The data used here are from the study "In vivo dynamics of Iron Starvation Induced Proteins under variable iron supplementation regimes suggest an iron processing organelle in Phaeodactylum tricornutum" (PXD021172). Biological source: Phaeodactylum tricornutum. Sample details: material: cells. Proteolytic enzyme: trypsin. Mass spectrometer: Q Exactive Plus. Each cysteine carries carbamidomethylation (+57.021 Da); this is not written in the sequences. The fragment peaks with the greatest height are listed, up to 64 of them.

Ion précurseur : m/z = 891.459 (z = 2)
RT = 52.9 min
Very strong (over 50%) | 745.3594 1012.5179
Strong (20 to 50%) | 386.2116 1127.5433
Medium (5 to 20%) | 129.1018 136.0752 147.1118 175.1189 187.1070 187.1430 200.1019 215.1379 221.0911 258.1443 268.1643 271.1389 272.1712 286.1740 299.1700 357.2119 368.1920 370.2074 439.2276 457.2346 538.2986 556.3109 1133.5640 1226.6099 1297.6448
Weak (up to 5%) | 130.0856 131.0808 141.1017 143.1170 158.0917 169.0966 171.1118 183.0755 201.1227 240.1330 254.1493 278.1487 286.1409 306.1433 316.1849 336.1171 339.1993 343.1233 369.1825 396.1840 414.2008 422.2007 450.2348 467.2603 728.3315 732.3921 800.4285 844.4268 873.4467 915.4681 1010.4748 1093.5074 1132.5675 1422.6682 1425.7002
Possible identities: {"VSVAQAVDPAVPFDNPR": "99%"}
Intensity explained: 72%; Cleavages seen: 13 of 16; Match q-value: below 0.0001; Species: Phaeodactylum tricornutum; Observed mass: 1780.903 Da; Order not shown by the fragments: V1-S2, P12-D14
Peak annotations: 175.1189 (y1), 272.1712 (y2), 386.2116 (y3), 745.3594 (y6), 844.4268 (y7), 915.4681 (y8), 1012.5179 (y9), 1127.5433 (y10), 1226.6099 (y11), 1297.6448 (y12), 1425.7002 (y13), 187.1070 (b2), 286.1740 (b3), 357.2119 (b4), 556.3109 (b6), 158.0917 (y1-NH3), 369.1825 (y3-NH3), 728.3315 (y6-NH3), 169.0966 (b2-H2O), 268.1643 (b3-H2O), 339.1993 (b4-H2O), 467.2603 (b5-H2O), 538.2986 (b6-H2O), 143.1170 (internal VA-CO), 171.1118 (internal VA), 200.1019 (internal AQ), 240.1330 (internal SVA-H2O), 258.1443 (internal SVA), 271.1389 (internal AQA), 286.1409 (internal AVD), 299.1700 (internal VAQ), 370.2074 (internal VAQA)